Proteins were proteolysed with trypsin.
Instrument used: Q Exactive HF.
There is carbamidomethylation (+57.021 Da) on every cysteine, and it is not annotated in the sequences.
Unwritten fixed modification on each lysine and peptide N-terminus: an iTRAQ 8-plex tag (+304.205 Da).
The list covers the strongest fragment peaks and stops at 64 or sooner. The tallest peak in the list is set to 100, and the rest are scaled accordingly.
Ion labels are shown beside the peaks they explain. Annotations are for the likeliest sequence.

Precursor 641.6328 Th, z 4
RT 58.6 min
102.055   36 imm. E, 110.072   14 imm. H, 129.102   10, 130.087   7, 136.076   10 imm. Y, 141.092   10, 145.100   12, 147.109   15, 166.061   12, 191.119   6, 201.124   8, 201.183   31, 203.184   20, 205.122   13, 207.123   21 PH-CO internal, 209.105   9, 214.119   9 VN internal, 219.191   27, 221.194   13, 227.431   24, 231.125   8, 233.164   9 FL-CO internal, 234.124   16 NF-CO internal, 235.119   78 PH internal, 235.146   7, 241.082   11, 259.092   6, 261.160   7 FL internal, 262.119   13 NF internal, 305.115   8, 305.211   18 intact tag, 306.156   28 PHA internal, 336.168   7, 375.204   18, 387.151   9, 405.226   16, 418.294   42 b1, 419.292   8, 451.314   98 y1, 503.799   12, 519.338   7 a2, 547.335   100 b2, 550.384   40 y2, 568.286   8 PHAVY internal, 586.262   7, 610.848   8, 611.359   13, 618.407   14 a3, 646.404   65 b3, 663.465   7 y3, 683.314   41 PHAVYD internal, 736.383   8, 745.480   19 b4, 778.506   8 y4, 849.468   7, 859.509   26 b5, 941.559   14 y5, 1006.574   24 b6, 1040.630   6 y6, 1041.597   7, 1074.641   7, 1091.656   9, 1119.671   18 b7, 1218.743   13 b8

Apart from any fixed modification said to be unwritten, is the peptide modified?
Negative.

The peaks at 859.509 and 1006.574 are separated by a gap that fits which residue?
Spacing 147.065 -> phenylalanine (F), residue mass 147.068.

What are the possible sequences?
IEVVNFLVPHAVYDIVK (prob. 99%)

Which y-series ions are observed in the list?
y1, y2, y3, y4, y5 and y6.

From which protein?
Erlin (ERLIN2, A0A452G6G9), residues 89 to 105 (not unique: other genes encoding it, 2).

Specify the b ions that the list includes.
b1, b2, b3, b4, b5, b6, b7 and b8.